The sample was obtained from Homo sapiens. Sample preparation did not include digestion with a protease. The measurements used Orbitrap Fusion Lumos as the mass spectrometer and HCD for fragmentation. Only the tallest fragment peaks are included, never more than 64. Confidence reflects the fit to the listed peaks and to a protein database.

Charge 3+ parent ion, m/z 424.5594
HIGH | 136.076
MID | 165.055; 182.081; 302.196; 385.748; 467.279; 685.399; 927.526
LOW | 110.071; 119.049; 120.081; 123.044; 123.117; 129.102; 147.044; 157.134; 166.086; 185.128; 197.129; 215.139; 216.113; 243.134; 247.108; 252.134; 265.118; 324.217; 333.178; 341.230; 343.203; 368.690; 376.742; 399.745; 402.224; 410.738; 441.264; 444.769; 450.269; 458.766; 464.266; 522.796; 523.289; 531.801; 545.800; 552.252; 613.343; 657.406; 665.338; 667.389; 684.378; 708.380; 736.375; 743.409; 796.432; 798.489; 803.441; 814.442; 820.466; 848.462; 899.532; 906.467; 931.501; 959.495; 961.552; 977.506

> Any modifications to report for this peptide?
Nope.

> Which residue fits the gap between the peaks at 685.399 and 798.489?
The peaks are 113.090 apart, matching leucine or isoleucine (L/I) with residue mass 113.084.

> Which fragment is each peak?
136.076 imm(Y), 157.134 a2+, 182.081 y1+, 185.128 b2+, 215.139 int. EI-CO, 243.134 int. EI, 341.230 b3+, 343.203 b6++, 399.745 b7++, 464.266 b8++, 545.800 b9++, 657.406 a6+, 667.389 b6-H2O+, 685.399 b6+, 798.489 b7+, 899.532 a8+, 927.526 b8+

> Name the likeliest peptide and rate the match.
ALRKSEIEYY
Confidence in the match: firm
Other contenders: nothing close

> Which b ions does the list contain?
b2, b3, b6, b7, b8 and b9.

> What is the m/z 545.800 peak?
m/z 545.800 is assigned as b9++, that is, the first 9 residues (ALRKSEIEY), charge 2+.

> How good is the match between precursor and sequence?
Theoretical m/z = 424.5592, thus error = +0.5 ppm.

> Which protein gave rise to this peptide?
Large ribosomal subunit protein eL30 (RPL30, P62888), residues 54 to 63.